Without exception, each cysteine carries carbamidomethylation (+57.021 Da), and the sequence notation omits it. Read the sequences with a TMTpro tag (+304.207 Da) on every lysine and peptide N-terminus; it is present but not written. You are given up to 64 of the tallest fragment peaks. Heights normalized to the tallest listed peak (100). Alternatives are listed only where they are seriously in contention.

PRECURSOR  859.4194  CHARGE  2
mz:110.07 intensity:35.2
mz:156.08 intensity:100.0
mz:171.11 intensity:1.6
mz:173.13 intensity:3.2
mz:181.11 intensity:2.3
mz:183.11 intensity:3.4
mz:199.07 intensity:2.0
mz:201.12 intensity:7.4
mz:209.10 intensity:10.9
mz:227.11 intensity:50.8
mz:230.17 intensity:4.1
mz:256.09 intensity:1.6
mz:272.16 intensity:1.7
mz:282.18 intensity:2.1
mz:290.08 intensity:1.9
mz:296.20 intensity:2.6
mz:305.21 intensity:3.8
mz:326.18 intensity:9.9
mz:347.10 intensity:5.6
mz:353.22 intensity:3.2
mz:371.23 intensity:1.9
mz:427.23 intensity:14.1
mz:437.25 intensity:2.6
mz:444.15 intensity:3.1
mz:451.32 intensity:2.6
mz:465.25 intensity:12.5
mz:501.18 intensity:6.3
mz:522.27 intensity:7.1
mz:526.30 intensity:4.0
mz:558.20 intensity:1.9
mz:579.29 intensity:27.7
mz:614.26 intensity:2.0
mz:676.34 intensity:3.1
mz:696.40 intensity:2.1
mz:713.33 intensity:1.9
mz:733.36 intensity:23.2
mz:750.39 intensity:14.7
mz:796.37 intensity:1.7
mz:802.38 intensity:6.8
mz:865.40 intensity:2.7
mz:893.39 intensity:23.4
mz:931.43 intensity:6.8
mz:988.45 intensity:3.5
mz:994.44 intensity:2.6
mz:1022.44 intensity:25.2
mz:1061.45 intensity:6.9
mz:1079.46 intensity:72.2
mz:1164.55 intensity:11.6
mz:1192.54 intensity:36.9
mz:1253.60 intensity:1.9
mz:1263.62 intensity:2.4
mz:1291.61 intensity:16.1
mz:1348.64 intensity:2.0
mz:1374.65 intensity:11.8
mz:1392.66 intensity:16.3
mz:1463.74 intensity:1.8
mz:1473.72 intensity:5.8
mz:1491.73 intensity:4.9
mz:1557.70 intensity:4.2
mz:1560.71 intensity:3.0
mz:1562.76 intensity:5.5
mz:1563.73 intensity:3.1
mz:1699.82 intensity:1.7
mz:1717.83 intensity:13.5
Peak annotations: 156.08 is y1 | 227.11 is y2 | 326.18 is y3 | 427.23 is y4 | 526.30 is y5 | 696.40 is y7 | 1253.60 is y13 | 465.25 is b1 | 522.27 is b2 | 579.29 is b3 | 676.34 is b4 | 733.36 is b5 | 893.39 is b6 | 1022.44 is b7 | 1079.46 is b8 | 1192.54 is b9 | 1291.61 is b10 | 1392.66 is b11 | 1491.73 is b12 | 1562.76 is b13 | 209.10 is y2-H2O | 1061.45 is b8-H2O | 1374.65 is b11-H2O | 1473.72 is b12-H2O | 437.25 is a1 | 865.40 is a6 | 994.44 is a7 | 1164.55 is a9 | 1263.62 is a10 | 1463.74 is a12 | 1717.83 is precursor | 171.11 is GL internal | 173.13 is VT-CO internal | 183.11 is VT-H2O internal | 201.12 is VT internal | 272.16 is TVA internal | 290.08 is CE internal | 347.10 is GCE internal | 371.23 is GLVT internal | 444.15 is PGCE internal | 501.18 is PGCEG internal | 614.26 is PGCEGL internal | 110.07 is immonium H | 305.21 is whole tag
Proposed peptide: CGGPGCEGLVTVAH (99%)
Mods: only the fixed ones | Molecular formula: C65[13C]7H117N19[15N]2O23S2 | Bond coverage: 13 of 13 | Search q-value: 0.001 | Neutral mass: 1716.824 Da | Specificity: one end was not made by the enzyme | Residues the ladder does not order: none

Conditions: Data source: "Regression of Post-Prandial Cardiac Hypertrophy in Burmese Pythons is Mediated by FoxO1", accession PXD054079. Organism of origin: Python bivittatus. Sample conditions: material: heart ventricle tissue; mixed: pooled feeding timepoints (TMT multiplex). Digestion was done with trypsin. Which instrument? Q Exactive HF-X. Fragment peaks have been charge-reduced to 1+ wherever their charge could be determined.